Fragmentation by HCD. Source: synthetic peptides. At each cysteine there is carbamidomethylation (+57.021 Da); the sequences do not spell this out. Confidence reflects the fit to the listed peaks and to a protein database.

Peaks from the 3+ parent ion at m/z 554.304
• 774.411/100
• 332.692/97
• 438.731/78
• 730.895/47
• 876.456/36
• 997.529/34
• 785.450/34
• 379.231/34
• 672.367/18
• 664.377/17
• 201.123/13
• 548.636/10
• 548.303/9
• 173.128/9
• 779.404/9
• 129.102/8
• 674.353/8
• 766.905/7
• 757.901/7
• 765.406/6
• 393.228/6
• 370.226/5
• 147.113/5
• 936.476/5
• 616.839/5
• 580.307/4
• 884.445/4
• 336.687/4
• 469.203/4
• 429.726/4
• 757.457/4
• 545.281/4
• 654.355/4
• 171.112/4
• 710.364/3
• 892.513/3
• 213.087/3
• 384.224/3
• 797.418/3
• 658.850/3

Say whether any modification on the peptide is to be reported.
None to report.

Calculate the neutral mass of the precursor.
1659.890 Da, which is the difference m/z − 1.00728 multiplied by 3.

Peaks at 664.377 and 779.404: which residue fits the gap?
Delta = 115.027; match: aspartate (D) (residue mass 115.027).

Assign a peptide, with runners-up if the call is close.
ISLDRSIPDYRPTK (confidence 99%)

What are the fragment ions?
y(13)++ = 774.41 | y(5)++ = 332.69 | y(7)++ = 438.73 | y(12)++ = 730.90 | y(7)+ = 876.46 | b(9)+ = 997.53 | b(7)+ = 785.45 | b(6)+ = 672.37 | y(5)+ = 664.38 | b(2)+ = 201.12 | p-H2O+++ isotope = 548.64 | p-H2O+++ = 548.30 | a(2)+ = 173.13 | y(6)+ = 779.40 | y(1)-H2O+ = 129.10 | y(11)++ = 674.35 | b(13)++ = 757.90 | y(13)-H2O++ = 765.41 | b(7)++ = 393.23 | y(1)+ = 147.11 | y(10)++ = 616.84 | b(6)++ = 336.69 | y(7)-H2O++ = 429.73 | a(7)+ = 757.46 | b(6)-H2O+ = 654.36 | internal PD = 213.09 | b(7)-H2O++ = 384.22 | b(11)++ = 658.85

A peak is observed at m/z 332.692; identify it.
m/z 332.692 is labelled y(5)++, which refers to the last 5 residues (YRPTK), charge 2+.

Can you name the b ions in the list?
b2, b6, b7, b9, b11 and b13.

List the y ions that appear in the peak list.
y1, y5, y6, y7, y10, y11, y12 and y13.

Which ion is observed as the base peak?
Peak at m/z 774.411, assigned y(13)++: the last 13 residues (SLDRSIPDYRPTK), charge 2+.